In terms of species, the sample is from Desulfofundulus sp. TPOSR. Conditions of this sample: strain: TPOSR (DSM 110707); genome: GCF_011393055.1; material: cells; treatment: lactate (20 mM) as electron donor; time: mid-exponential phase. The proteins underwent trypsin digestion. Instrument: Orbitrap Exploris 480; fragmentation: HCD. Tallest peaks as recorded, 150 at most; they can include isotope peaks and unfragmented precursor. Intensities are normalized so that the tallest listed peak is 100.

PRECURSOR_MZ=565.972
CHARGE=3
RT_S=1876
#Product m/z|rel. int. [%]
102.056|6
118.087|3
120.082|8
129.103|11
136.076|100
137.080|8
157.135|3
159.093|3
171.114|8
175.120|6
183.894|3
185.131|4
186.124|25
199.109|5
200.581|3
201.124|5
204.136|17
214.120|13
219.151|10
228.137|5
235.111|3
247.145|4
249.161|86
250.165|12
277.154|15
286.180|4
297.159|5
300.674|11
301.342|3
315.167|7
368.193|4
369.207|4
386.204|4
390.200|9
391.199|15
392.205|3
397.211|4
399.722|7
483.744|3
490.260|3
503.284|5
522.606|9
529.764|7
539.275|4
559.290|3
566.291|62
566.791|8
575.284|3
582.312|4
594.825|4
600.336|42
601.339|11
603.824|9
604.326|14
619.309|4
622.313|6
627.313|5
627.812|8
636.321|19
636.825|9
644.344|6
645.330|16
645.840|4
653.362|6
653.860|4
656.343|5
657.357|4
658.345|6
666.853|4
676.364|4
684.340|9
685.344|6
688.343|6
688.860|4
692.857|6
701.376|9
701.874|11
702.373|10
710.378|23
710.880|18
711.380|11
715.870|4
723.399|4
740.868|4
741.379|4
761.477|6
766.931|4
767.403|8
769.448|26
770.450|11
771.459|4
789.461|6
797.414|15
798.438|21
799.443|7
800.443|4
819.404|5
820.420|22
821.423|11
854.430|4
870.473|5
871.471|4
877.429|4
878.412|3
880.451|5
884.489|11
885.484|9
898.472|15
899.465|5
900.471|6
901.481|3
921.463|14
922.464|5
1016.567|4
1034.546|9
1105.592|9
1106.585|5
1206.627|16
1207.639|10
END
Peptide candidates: unassigned